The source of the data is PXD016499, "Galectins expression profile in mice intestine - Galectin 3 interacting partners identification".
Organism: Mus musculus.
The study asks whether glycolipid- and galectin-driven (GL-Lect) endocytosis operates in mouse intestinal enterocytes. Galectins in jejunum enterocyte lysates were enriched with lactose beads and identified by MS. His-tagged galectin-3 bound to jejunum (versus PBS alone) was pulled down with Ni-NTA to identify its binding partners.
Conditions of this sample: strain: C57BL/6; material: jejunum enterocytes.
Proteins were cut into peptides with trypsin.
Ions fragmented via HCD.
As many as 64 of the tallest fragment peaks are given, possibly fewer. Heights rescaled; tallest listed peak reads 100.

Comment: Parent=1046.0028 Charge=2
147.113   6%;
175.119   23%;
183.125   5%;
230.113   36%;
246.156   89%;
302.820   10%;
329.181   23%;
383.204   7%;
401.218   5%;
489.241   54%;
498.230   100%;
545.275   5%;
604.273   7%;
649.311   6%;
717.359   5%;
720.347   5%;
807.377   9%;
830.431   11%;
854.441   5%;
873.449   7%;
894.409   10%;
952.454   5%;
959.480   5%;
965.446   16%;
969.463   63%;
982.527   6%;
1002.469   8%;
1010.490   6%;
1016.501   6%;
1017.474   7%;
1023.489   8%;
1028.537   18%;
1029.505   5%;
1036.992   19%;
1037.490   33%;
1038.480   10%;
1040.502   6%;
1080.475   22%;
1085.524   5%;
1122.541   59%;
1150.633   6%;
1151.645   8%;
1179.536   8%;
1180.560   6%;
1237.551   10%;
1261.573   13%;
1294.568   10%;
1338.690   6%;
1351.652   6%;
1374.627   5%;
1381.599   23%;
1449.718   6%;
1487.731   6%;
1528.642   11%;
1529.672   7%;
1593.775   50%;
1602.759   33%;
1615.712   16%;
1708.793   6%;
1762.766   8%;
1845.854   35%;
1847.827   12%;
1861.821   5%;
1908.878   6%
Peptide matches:
1. (+26.02)-RAEDGSVIDYELIDQDAR (prob. 90%)
Modified residues: an acetaldehyde adduct on the N-terminus; Calculated mass: 2089.9916 Da; Mass error: -0.3 ppm; Explained intensity: 64%; Cleavages seen: 13 of 17; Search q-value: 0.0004; Taxon: Mus musculus; Precursor neutral mass: 2089.991 Da; Residues the ladder does not order: A2-E3, G5-S6, V7-I8, Q15-D16
Fragment annotation:
147.113   6% ?;
175.119   23% y1;
183.125   5% b1;
230.113   36% ?;
246.156   89% y2;
302.820   10% ?;
329.181   23% ?;
383.204   7% b3;
401.218   5% ?;
489.241   54% y4;
498.230   100% b4;
545.275   5% ?;
604.273   7% y5;
649.311   6% ?;
717.359   5% y6;
720.347   5% ?;
807.377   9% ?;
830.431   11% y7;
854.441   5% b8;
873.449   7% ?;
894.409   10% ?;
952.454   5% b9-NH3;
959.480   5% y8;
965.446   16% ?;
969.463   63% b9;
982.527   6% ?;
1002.469   8% ?;
1010.490   6% ?;
1016.501   6% ?;
1017.474   7% ?;
1023.489   8% ?;
1028.537   18% ?;
1029.505   5% ?;
1036.992   19% precursor-H2O++;
1037.490   33% precursor-NH3++;
1038.480   10% ?;
1040.502   6% ?;
1080.475   22% ?;
1085.524   5% ?;
1122.541   59% y9;
1150.633   6% ?;
1151.645   8% ?;
1179.536   8% ?;
1180.560   6% ?;
1237.551   10% y10;
1261.573   13% b11;
1294.568   10% ?;
1338.690   6% ?;
1351.652   6% ?;
1374.627   5% b12;
1381.599   23% ?;
1449.718   6% y12;
1487.731   6% b13;
1528.642   11% ?;
1529.672   7% ?;
1593.775   50% y14;
1602.759   33% b14;
1615.712   16% ?;
1708.793   6% y15;
1762.766   8% ?;
1845.854   35% b16;
1847.827   12% ?;
1861.821   5% ?;
1908.878   6% y17